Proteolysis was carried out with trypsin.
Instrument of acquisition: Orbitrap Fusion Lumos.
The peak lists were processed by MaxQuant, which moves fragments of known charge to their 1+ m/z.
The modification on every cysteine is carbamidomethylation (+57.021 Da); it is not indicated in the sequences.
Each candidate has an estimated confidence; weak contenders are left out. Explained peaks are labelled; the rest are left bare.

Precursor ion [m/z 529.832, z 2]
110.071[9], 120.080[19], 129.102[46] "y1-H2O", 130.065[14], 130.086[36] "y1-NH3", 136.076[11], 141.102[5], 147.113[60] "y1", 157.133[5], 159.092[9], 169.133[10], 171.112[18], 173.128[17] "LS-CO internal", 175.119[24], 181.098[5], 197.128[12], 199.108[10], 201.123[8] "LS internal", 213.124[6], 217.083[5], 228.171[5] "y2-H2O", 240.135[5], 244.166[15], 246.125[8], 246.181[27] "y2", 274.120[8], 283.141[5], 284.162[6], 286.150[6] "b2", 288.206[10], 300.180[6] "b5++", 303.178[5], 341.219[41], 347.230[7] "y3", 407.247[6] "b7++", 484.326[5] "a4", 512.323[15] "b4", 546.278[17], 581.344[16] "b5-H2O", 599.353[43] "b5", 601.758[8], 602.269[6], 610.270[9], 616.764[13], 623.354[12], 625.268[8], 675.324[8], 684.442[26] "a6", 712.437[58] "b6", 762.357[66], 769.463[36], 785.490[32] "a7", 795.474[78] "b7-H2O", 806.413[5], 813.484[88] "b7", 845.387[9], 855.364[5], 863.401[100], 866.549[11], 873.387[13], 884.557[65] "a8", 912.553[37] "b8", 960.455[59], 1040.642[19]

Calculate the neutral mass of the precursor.
In daltons, 1057.649, from (m/z − 1.00728) × 2.

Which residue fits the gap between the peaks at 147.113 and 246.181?
The residue mass of valine (V) is 99.068, which matches the gap of 99.068.

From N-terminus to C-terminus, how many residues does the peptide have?
Residues: 9.

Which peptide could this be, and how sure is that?
REILSLTVK
Conf.: near certain